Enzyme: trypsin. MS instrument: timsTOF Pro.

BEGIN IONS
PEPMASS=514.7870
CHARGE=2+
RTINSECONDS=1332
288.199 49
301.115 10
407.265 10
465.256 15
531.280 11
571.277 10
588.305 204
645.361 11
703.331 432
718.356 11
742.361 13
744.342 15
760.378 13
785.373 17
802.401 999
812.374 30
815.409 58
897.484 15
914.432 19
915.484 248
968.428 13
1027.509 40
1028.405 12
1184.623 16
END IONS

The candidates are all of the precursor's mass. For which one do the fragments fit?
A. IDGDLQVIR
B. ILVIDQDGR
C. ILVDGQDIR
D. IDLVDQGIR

Pick C, ILVDGQDIR. Compare the matched b and y ions: 2 for A, 3 for B, 6 for C and 3 for D.

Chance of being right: 99%
Marked peaks:
y2	288.199
y4	531.280
y5-NH3	571.277
y5	588.305
y6	703.331
y7-NH3	785.373
y7	802.401
y8-H2O	897.484
y8	915.484